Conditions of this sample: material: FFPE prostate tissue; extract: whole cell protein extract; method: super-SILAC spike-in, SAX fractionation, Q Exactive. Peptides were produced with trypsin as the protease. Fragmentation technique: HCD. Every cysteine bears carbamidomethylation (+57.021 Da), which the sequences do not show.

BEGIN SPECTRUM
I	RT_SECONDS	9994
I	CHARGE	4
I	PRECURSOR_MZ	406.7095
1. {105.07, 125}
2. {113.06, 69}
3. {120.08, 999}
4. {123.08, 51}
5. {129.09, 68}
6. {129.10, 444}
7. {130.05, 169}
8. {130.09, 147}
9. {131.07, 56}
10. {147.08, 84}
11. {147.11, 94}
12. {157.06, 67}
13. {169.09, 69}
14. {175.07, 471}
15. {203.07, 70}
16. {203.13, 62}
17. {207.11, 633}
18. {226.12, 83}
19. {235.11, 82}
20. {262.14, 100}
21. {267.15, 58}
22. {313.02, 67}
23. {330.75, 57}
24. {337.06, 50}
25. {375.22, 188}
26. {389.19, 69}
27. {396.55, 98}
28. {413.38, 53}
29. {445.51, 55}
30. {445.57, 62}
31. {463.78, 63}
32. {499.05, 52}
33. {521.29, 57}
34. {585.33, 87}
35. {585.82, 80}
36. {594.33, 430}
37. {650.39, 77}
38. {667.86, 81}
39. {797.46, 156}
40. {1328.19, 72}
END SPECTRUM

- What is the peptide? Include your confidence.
    DSSFFDKFFKLDK, probability 0.99

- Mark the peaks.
  120.08 immonium F, 129.10 y1-H2O, 130.09 y1-NH3, 147.11 y1, 175.07 a2, 203.07 b2, 207.11 int SF-CO, 235.11 int SF, 262.14 y2, 375.22 y3, 396.55 y9 3+, 445.57 y10 3+, 585.33 y9-H2O 2+, 585.82 y9-NH3 2+, 594.33 y9 2+, 650.39 y5, 667.86 y10 2+, 797.46 y6

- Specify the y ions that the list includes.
  y1, y2, y3, y5, y6, y9 and y10.